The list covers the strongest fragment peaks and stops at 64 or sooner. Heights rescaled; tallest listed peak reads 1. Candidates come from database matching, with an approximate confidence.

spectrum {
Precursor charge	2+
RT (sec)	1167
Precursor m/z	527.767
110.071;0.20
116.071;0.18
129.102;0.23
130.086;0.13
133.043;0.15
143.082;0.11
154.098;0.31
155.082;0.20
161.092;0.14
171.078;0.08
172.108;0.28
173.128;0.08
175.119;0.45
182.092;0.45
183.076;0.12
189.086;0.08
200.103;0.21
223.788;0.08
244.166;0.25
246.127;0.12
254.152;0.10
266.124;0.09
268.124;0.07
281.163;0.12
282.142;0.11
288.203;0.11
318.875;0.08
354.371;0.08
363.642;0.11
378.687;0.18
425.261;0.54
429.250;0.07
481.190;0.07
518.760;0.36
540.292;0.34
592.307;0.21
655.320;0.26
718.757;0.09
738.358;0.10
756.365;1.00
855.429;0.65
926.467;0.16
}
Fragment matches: 175.119 = y1, 288.203 = y2, 425.261 = y3, 540.292 = y4, 655.320 = y5, 756.365 = y6, 378.687 = y6++, 855.429 = y7, 926.467 = y8, 200.103 = b2, 738.358 = y6-H2O, 182.092 = b2-H2O, 183.076 = b2-NH3, 281.163 = b3-H2O, 282.142 = b3-NH3, 172.108 = a2, 518.760 = p-H2O++, 110.071 = immonium H
Peptide call: QAVTDDHIR 0.99
Elemental formula: C43H71N15O16; Calculated mass: 1053.5203 Da; Explained intensity: 64%; Bonds covered: 8 of 8; Neutral mass: 1053.519 Da

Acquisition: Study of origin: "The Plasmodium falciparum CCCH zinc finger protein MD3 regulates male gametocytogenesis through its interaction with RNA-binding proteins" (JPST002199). The study asks how the CCCH zinc finger protein MD3 controls male gametocyte development in Plasmodium falciparum. Proximity labelling (BioID) of MD3 in gametocytes, followed by mass spectrometry of the biotinylated proteins, was used to map its interaction network. Recorded for this sample: organism: Plasmodium falciparum. The protease here was trypsin. Fragmentation was carried out by HCD.